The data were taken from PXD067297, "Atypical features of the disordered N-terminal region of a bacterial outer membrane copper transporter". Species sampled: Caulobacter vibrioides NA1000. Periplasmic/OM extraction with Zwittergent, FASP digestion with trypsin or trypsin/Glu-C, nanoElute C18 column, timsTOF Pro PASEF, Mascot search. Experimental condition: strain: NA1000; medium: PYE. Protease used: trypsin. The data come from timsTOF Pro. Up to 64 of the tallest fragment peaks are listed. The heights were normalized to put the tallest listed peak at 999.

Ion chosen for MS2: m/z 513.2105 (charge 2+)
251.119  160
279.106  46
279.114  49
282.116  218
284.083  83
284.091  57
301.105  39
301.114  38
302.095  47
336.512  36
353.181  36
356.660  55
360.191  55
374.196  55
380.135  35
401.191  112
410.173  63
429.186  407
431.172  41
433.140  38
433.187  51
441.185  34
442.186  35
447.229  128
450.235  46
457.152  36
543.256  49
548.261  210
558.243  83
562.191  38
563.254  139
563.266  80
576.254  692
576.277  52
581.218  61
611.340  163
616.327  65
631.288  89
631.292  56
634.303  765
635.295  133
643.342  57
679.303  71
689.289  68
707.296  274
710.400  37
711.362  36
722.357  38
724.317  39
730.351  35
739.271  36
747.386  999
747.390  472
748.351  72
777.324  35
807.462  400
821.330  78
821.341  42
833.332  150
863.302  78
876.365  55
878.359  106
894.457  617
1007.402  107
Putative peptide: SGHFFMNGE - 99%
Chemical formula: C45H60N12O14S; Calculated mass: 1024.4073 Da; Precursor mass error: -0.8 ppm; Explained intensity: 29%; Backbone bonds with an ion: 7 of 8; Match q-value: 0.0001; From protein: Phosphomannomutase/phosphoglucomutase (CCNA_02347, A0A0H3CAF5); Protein positions: 346-354; Protein's organism: Caulobacter vibrioides; Precursor neutral mass: 1024.406 Da; Specificity: one end was not made by the enzyme; Order not fixed by the main ion series: S1-G2
Annotated peaks: y7++ 441.19, b3 282.12, b4 429.19, b5 576.25, b6 707.30, b7 821.34, b8 878.36, y3-H2O 301.11, y3-NH3 302.10, y4-NH3 433.14, b5-H2O 558.24, b6-H2O 689.29, b8-NH3++ 431.17, a4 401.19, a5 548.26, a6 679.30